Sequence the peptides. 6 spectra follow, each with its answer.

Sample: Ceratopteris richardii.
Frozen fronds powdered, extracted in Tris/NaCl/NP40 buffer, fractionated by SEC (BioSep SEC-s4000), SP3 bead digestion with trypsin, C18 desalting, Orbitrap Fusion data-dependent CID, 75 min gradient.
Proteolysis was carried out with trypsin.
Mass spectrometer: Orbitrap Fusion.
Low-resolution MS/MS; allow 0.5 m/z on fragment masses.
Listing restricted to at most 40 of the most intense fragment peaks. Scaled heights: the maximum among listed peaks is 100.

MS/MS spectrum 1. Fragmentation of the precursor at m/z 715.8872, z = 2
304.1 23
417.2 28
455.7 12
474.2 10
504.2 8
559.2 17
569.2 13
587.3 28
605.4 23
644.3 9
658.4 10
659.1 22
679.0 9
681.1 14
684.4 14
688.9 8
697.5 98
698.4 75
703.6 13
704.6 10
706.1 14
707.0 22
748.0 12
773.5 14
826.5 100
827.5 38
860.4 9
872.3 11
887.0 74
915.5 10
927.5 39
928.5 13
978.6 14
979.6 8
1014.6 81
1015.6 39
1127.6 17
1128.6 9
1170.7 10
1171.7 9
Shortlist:
1. DGMISTPAVSAIIR (prob. 0.90)
Precursor mass error: -0.0 ppm | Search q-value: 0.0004 | Order not shown by the fragments: D1-M3, P7-A8, S10-R14
Ions assigned: 559.2 (y5); 658.4 (y6); 826.5 (y8); 927.5 (y9); 1014.6 (y10); 1127.6 (y11); 304.1 (b3); 417.2 (b4); 504.2 (b5); 605.4 (b6); 872.3 (b9); 587.3 (b6-18); 684.4 (b7-18); 707.0 (prec-18^2); 827.5 (y8 isotope); 928.5 (y9 isotope); 1015.6 (y10 isotope); 1128.6 (y11 isotope)

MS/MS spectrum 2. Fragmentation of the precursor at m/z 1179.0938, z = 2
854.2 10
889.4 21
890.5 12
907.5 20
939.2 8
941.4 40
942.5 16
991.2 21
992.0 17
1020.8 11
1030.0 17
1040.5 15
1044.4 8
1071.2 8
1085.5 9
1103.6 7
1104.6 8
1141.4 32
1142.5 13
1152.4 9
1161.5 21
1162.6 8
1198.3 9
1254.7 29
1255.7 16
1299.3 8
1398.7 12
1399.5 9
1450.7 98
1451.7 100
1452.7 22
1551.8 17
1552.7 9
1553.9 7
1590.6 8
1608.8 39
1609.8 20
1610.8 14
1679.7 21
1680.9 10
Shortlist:
1. LWYSQAGTPVLTVSTSYDAAAR (prob. 0.90)
Precursor mass error: +1.3 ppm | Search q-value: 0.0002 | Order not shown by the fragments: L1-Q5, P9-V10, S14-R22
Ions assigned: 941.4 (y9); 1040.5 (y10); 1141.4 (y11); 1254.7 (y12); 1450.7 (y14); 1551.8 (y15); 1608.8 (y16); 1679.7 (y17); 907.5 (b8); 1103.6 (b10); 939.2 (y19-18^2); 889.4 (b8-18); 1085.5 (b10-18); 1398.7 (b13-18); 890.5 (b8-18 isotope); 942.5 (y9 isotope); 1142.5 (y11 isotope); 1255.7 (y12 isotope); 1399.5 (b13-18 isotope); 1451.7 (y14 isotope); 1552.7 (y15 isotope); 1609.8 (y16 isotope); 1680.9 (y17 isotope)

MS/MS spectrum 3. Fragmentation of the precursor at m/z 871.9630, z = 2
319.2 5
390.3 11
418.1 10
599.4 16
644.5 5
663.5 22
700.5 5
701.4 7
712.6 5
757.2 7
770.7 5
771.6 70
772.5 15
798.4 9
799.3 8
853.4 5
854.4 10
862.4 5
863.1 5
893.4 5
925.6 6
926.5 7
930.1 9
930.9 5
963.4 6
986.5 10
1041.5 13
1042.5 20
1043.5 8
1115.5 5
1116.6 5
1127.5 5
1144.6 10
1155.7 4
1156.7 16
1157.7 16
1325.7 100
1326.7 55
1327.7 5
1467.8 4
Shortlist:
1. FGNVPIEQMQPLLEK (prob. 0.99)
Precursor mass error: +2.4 ppm | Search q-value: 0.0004 | Order not shown by the fragments: G2-N3, P5-I6, Q8-Q10, P11-L13, E14-K15
Ions assigned: 599.4 (y5); 986.5 (y8); 1115.5 (y9); 1325.7 (y11); 663.5 (y11^2); 798.4 (y14^2); 319.2 (b3); 418.1 (b4); 757.2 (b7); 1144.6 (b10); 1467.8 (b13); 1127.5 (b10-17); 390.3 (a4); 1116.6 (a10); 863.1 (prec-18^2); 1326.7 (y11 isotope)

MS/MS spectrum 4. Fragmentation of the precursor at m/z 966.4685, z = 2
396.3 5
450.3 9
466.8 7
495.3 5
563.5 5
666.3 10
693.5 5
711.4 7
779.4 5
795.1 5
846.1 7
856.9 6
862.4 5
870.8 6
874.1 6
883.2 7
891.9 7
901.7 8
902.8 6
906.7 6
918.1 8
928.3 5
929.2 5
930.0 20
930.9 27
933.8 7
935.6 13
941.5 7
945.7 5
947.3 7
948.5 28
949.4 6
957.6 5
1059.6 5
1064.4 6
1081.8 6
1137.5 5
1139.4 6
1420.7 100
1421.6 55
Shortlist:
1. QLNGVPASTTTDLADGDTR (prob. 0.90)
Precursor mass error: -0.4 ppm | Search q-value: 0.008 | Order not shown by the fragments: Q1-L2, N3-V5, P6-T9, D12-A14, D15-R19
Ions assigned: 563.5 (y5); 862.4 (y8); 1064.4 (y10); 1420.7 (y14); 846.1 (y17^2); 396.3 (b4-17); 495.3 (b5-17); 941.5 (a10); 957.6 (prec-18^2); 1421.6 (y14 isotope)

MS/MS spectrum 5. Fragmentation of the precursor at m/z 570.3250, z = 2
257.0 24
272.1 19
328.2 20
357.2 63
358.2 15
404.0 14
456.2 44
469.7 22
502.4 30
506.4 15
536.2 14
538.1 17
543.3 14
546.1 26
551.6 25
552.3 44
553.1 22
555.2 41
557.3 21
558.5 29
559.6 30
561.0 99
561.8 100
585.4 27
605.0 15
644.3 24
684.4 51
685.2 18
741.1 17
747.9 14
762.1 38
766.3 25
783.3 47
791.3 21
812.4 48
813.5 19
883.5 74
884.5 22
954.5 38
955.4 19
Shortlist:
1. NAAAQVEVPLK (prob. 0.99)
Precursor mass error: +0.7 ppm | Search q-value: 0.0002 | Order not shown by the fragments: N1-A2, P9-K11
Ions assigned: 357.2 (y3); 456.2 (y4); 585.4 (y5); 684.4 (y6); 812.4 (y7); 883.5 (y8); 954.5 (y9); 257.0 (b3); 328.2 (b4); 555.2 (b6); 783.3 (b8); 538.1 (b6-17); 766.3 (b8-17); 561.0 (prec-18^2); 358.2 (y3 isotope); 685.2 (y6 isotope); 813.5 (y7 isotope); 884.5 (y8 isotope); 955.4 (y9 isotope)

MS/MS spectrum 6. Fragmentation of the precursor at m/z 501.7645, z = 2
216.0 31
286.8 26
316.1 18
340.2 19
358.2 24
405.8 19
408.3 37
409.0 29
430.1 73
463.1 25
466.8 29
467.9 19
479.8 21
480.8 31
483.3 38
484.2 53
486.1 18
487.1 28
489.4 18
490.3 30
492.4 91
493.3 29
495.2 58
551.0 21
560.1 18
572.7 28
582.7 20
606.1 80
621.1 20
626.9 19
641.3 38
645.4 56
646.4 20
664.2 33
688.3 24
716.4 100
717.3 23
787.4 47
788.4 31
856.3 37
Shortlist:
1. SGAAAQQLEK (prob. 0.99)
Precursor mass error: +0.3 ppm | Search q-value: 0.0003 | Order not shown by the fragments: S1-A3, Q7-E9
Ions assigned: 645.4 (y5); 716.4 (y6); 787.4 (y7); 216.0 (b3); 358.2 (b5); 486.1 (b6); 856.3 (b9); 492.4 (prec-18^2); 646.4 (y5 isotope); 717.3 (y6 isotope)